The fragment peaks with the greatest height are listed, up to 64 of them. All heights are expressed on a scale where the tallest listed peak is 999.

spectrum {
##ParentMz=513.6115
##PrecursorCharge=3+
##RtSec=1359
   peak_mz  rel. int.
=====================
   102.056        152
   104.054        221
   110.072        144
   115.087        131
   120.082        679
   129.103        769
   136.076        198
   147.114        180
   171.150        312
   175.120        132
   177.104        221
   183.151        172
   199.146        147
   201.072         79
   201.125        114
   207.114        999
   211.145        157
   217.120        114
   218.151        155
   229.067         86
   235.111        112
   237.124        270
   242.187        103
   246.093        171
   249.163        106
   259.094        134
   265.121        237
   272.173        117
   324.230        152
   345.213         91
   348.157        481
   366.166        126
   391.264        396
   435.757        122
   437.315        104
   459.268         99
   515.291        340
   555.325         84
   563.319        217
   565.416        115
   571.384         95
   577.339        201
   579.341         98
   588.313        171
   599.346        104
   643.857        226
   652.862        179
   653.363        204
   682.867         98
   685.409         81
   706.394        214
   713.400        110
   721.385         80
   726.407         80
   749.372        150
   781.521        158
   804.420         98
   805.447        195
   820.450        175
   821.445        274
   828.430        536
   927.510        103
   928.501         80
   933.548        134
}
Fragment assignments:
* 102.056 = immonium E
* 120.082 = immonium F
* 129.103 = y1-H2O
* 136.076 = immonium Y
* 147.114 = y1
* 201.125 = y2-NH3
* 207.114 = a2
* 218.151 = y2
* 235.111 = b2
* 577.339 = y5
* 579.341 = y10-H2O++
* 643.857 = y11-H2O++
* 652.862 = y11++
* 653.363 = y11++ 13C
* 726.407 = y12++
* 805.447 = y7
* 933.548 = y8
Top hit: SFEEIKVEPYVAK 99%
PTMs: none
Monoisotopic mass: 1537.8028 Da
Error: +6.4 ppm
Bond coverage: 7 of 12
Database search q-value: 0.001
Protein match: Dihydroorotate dehydrogenase B (NAD(+)), catalytic subunit (DEACI_1593, A0A8S0X4N5)
Position in protein: 309-321
Species: Acididesulfobacillus acetoxydans
Precursor neutral mass: 1537.813 Da

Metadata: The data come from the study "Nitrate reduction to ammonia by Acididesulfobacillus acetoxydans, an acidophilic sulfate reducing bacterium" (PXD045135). organism=Acididesulfobacillus acetoxydans. Recorded for this sample: strain: DSM 29876; material: cells; medium: anoxic basal medium with glycerol and yeast extract; time: mid-exponential phase; treatment: nitrate as electron acceptor (20 mM nitrate). The enzyme used for digestion was trypsin. The peptide ions were fragmented by HCD; the mass spectrometer was Orbitrap Exploris 480.